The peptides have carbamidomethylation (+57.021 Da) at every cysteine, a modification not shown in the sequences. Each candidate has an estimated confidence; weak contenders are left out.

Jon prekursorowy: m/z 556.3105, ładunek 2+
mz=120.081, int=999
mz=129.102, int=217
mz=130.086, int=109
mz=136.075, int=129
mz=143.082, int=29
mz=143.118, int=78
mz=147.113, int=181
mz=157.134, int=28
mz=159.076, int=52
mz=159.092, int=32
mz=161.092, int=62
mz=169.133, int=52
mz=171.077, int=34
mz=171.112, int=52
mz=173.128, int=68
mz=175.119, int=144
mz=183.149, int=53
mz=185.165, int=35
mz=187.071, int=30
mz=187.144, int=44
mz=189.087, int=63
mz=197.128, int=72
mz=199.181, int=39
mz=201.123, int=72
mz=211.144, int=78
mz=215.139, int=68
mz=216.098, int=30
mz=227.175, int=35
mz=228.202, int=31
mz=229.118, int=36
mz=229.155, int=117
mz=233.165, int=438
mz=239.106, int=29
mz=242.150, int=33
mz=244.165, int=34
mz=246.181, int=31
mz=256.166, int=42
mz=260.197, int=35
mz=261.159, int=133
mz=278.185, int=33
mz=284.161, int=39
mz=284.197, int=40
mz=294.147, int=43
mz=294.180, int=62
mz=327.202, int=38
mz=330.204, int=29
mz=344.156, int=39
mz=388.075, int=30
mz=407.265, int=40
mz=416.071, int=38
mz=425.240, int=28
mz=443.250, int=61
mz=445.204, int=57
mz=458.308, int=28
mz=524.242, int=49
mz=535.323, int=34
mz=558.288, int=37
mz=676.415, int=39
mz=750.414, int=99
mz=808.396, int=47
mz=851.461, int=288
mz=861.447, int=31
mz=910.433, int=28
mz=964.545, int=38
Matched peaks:
* 120.081 = Imm-F
* 129.102 = y1-H2O
* 130.086 = y1-NH3
* 147.113 = y1
* 161.092 = int(TS-CO)
* 171.077 = int(TS-H2O)
* 187.144 = int(LT-CO)
* 189.087 = int(TS)
* 197.128 = int(LT-H2O)
* 215.139 = int(LT)
* 216.098 = int(SQ)
* 233.165 = a2
* 242.150 = int(QL)
* 261.159 = b2
* 294.180 = y2
* 344.156 = int(SQQ)
* 407.265 = y3
* 445.204 = int(TSQQ)
* 535.323 = y4
* 750.414 = y6
* 851.461 = y7
* 964.545 = y8
Suggested sequence: FLTSQQLFK
Chance of being right: 99%
Elemental formula: C53H82N12O14; Theoretical neutral mass: 1110.6073 Da; Precursor error: -0.8 ppm; Share of listed intensity explained: 61%; Cleavages seen: 7 of 8; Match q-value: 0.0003; Protein match: Brefeldin A-inhibited guanine nucleotide-exchange protein 1 (ARFGEF1, Q9Y6D6)

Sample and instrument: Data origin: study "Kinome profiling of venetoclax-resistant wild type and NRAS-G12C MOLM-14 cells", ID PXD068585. The sample was sourced from Homo sapiens. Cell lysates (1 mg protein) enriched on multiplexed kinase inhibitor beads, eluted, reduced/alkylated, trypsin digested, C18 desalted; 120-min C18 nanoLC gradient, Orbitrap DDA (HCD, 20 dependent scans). Experimental condition: strain: MOLM-14; material: cells; genotype: NRAS G12C; extract: multiplexed kinase inhibitor bead enrichment. The digesting enzyme was trypsin. Instrument = Q Exactive HF; fragmentation = HCD.